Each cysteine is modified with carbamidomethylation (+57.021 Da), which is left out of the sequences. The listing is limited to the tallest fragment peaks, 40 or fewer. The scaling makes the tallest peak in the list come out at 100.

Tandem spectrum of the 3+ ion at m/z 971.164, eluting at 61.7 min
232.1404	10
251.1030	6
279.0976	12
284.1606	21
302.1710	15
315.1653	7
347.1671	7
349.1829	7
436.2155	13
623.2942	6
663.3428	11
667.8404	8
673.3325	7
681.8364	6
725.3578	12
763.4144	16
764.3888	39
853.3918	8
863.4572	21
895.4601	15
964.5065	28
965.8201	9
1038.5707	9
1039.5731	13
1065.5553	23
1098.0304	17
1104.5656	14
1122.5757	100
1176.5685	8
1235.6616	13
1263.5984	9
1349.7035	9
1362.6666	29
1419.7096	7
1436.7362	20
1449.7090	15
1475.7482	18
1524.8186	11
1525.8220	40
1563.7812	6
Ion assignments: 349.1829 y3+ +SSR, 436.2155 y4+ +S, 663.3428 y6+ +NL, 764.3888 y7+ +T, 863.4572 y8+ +V, 964.5065 y9+ +T, 1065.5553 y10+ +T, 1122.5757 y11+ +G, 1235.6616 y12+ +L, 1349.7035 y13+ +N, 1436.7362 y14+ +S, 1176.5685 b11+, 1263.5984 b12+ +S, 1362.6666 b13+ +V, 681.8364 b13++, 1475.7482 b14+ +I, 895.4601 b17++ +SNL, 1104.5656 y11-H2O+, 1419.7096 y14-NH3+, 623.2942 b12-H2O++, 284.1606 internal TTV-H2O, 302.1710 internal TTV, 315.1653 internal ISN
Putative peptide: SSLGAVQN[Deamidated]RFDSVISNLGTTVTNLSSSR - likely; or SSLGAVQ[Deamidated]NRFDSVISNLGTTVTNLSSSR - long shot
Too few site-determining ions to place the modification firmly.
Organism: Cupriavidus necator

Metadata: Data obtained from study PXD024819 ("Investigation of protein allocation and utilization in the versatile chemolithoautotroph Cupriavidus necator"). Organism of origin: Cupriavidus necator H16. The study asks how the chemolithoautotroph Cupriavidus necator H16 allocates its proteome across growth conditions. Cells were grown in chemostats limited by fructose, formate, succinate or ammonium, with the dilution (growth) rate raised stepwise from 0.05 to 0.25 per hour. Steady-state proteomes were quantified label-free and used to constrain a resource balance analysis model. Experimental condition: strain: H16 (DSM 428); genome: GCA_000009285.2; material: whole cells; setting: chemostat steady state; medium: minimal medium, ammonium limitation (fructose carbon source); dilution rate: 0.20 per hour. Cleaved with trypsin. The spectra come from Q Exactive HF, and fragmentation was by HCD.